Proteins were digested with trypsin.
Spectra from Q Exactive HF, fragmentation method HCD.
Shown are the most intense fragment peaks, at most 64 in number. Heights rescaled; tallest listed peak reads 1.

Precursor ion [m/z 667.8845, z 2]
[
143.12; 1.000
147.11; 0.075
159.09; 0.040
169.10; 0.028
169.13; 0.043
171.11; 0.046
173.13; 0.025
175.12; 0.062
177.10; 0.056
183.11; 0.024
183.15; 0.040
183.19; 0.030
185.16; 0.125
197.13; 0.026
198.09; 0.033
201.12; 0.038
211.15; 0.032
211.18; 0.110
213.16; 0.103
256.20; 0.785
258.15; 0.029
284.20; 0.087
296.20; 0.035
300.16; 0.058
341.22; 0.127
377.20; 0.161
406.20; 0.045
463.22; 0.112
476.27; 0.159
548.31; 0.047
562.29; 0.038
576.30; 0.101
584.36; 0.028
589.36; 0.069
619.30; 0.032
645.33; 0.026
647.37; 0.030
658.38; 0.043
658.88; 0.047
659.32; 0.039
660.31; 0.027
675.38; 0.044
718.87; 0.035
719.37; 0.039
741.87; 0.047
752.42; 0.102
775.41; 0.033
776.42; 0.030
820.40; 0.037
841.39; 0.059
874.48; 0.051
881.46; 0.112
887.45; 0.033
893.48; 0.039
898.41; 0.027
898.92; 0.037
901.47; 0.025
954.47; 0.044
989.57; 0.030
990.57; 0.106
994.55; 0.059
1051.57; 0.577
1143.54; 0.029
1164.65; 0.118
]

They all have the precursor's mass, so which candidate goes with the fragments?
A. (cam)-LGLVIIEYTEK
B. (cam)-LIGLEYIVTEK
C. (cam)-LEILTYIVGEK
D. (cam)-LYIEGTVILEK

Which one? B, (cam)-LIGLEYIVTEK.

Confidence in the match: 90%
Peak labels:
mz,ion
143.12,a(1)
256.20,a(2)
1051.57,y(9)
377.20,y(3)
476.27,y(4)
341.22,b(3)
185.16,IV-CO internal
1164.65,y(10)
881.46,y(7)
463.22,GLEY internal
213.16,IV internal
752.42,y(6)
284.20,b(2)
147.11,y(1)
589.36,y(5)
994.55,y(8)
300.16,GLE internal
658.88,parent-H2O++
171.11,b(1)
406.20,LEY internal
201.12,VT internal
258.15,y(2)-H2O
173.13,VT-CO internal
183.11,VT-H2O internal